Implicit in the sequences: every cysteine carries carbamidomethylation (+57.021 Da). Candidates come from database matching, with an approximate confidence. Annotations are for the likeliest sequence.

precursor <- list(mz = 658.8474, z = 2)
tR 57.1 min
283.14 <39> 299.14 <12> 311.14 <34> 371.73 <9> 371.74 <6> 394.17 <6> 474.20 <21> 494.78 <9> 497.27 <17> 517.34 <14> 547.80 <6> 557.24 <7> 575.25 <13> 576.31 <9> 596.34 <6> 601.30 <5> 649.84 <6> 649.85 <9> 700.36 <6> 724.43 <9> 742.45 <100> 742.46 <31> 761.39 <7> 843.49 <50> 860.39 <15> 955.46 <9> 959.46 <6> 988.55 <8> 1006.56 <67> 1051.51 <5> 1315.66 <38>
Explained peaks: 517.34: y5 | 742.45: y7 | 371.73: y7²⁺ | 843.49: y8 | 1006.56: y9 | 311.14: b2 | 474.20: b3 | 575.25: b4 | 724.43: y7-H2O | 988.55: y9-H2O | 494.78: y9-H2O²⁺ | 576.31: y10-H2O²⁺ | 557.24: b4-H2O | 283.14: a2 | 649.84: prec-H2O²⁺ | 497.27: internal-PQGTL | 596.34: internal-PQGTLV
Possible identities: {"FYYTPQGTLVK": "90%"}
Error: -0.8 ppm
Share of listed intensity explained: 72%
Bond coverage: 4 of 10
Observed mass: 1315.680 Da
Order not fixed by the main ion series: F1-Y2, P5-Q6, G7-K11

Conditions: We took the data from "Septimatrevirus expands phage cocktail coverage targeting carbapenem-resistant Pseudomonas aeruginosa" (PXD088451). Proteins were proteolysed with trypsin. Instrument | timsTOF HT.